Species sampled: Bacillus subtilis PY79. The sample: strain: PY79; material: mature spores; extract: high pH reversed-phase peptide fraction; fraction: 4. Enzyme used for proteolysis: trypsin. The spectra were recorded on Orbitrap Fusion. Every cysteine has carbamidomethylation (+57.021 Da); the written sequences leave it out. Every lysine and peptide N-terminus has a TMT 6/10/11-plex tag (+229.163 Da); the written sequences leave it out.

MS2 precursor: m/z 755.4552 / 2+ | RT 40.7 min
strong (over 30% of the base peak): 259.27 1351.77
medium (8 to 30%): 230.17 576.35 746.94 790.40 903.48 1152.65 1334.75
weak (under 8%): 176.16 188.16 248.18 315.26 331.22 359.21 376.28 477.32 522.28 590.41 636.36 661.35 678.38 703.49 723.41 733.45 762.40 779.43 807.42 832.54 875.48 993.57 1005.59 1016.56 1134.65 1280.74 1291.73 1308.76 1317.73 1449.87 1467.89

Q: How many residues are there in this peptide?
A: Residues: 8.

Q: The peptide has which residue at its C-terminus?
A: Lysine, written K.

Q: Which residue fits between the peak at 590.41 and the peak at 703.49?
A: The observed gap, 113.08, agrees with the residue mass of leucine or isoleucine (L/I), 113.08.

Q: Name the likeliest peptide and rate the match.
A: EYREIITK (almost certain, 99%)

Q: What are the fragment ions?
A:
230.17,tag ion
331.22,a1
359.21,b1
376.28,y1
477.32,y2
522.28,b2
576.35,y7++
590.41,y3
661.35,b3-NH3
678.38,b3
703.49,y4
746.94,precursor-NH3++
779.43,a4
790.40,b4-NH3
807.42,b4
832.54,y5
903.48,b5-NH3
1016.56,b6-NH3

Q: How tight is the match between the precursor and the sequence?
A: Taking 755.4557 as the calculated m/z, the error equals -0.6 ppm.